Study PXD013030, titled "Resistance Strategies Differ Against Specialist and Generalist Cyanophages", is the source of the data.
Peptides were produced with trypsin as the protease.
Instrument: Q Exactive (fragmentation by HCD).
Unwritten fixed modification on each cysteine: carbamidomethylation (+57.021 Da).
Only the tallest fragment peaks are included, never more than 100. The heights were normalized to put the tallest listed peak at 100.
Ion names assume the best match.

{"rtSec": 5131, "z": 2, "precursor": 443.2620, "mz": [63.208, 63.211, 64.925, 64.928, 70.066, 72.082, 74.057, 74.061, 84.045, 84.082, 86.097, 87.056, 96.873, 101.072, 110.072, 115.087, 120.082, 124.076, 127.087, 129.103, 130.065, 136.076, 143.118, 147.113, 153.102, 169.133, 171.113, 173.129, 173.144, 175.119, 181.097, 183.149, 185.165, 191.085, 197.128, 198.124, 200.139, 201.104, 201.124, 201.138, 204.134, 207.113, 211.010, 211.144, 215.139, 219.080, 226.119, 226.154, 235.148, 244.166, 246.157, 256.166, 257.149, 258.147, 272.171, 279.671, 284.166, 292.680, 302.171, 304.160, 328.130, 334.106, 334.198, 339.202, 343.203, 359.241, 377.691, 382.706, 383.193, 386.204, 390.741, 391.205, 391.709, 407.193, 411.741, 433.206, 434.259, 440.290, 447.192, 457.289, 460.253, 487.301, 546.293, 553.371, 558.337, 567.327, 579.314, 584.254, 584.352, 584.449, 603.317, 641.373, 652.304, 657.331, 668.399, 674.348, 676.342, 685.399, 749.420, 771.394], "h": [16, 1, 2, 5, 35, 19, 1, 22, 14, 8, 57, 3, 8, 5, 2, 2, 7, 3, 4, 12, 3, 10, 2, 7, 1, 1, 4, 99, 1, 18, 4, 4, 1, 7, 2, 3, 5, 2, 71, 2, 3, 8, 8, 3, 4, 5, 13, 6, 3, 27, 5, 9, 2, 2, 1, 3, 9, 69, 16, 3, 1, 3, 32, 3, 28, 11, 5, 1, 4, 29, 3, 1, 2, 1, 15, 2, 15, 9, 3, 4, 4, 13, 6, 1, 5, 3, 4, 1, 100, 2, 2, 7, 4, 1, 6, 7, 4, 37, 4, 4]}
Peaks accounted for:
| m/z | ion |
|---|---|
| 175.119 | y1 +R |
| 246.157 | y2 +A |
| 359.241 | y3 +L |
| 487.301 | y4 +Q |
| 584.352 | y5 +P |
| 292.680 | y5^2 |
| 685.399 | y6 +T |
| 343.203 | y6^2 |
| 201.124 | b2 +SL |
| 302.171 | b3 +T |
| 567.327 | y5-NH3 |
| 334.198 | y6-H2O^2 |
| 390.741 | y7-H2O^2 |
| 173.129 | a2 |
| 434.259 | prec-H2O^2 |
| 197.128 | int. LT-H2O |
| 198.124 | int. PQ-CO |
| 215.139 | int. LT |
| 226.119 | int. PQ |
| 70.066 | imm P |
| 74.061 | imm T |
| 84.045 | imm Q-NH3 |
| 86.097 | imm L/I |
| 101.072 | imm Q |
Suggested sequence: SLTPQLAR (99%)
Modifications: none
Chemical formula: C38H68N12O12
Calculated mass: 884.5080 Da
Bond coverage: 6 of 7
Measured neutral mass: 884.509 Da
Order not shown by the fragments: S1-L2
Likely co-fragmented peptide: LPQLEER [z=2] - b2 211.144, y2 304.160, b3 339.202, y3 433.206, y4 546.293, y5 674.348